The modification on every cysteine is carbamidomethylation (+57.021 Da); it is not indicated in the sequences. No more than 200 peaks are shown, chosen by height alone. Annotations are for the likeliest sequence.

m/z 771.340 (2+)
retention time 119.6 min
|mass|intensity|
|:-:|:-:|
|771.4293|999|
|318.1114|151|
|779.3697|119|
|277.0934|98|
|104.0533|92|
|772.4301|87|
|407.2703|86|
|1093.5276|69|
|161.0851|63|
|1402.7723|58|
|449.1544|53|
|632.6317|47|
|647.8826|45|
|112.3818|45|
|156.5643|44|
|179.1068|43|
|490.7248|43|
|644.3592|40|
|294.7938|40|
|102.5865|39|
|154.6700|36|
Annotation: 318.1114: b3; 779.3697: y7; 104.0533: Imm-M; 1093.5276: y11; 449.1544: b4
Peptide: DAMMASGVASEVM[+15.9949]AR - 0.60
Precursor neutral mass: 1540.665 Da

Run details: The sample derives from Physcomitrium patens. Experimental condition: material: protonema; treatment: low light; mixed genotypes: wild type background (plastid roGFP2 sensor line) and gr1 knockout. Proteolysis: trypsin. Note that the data were acquired on Q Exactive with HCD fragmentation.